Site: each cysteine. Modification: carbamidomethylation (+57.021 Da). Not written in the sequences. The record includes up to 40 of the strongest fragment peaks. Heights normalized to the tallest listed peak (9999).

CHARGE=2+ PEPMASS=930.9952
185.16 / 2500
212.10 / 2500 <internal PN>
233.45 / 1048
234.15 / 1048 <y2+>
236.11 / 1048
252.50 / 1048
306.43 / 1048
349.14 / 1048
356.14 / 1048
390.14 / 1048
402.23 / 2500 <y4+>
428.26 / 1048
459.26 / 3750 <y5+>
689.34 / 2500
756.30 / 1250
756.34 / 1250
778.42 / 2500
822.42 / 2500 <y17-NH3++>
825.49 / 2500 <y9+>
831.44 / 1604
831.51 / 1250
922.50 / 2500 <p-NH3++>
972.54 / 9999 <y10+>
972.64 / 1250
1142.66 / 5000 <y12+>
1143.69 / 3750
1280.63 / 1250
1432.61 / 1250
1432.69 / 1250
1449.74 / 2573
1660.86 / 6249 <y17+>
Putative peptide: LSPNGSYGIFPVAVGPASK, 0.90
Mods: none | Share of listed intensity explained: 54% | Bonds covered: 7 of 18 | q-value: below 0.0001 | Order not fixed by the main ion series: L1-S2, P3-Y7, G8-I9, P11-V14, P16-A17, S18-K19

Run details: The sample: organism: Schwanniomyces etchellsii; strain: CECT 11406; material: yeast cells. The digest was prepared with trypsin. The instrument in this experiment was TripleTOF 6600+.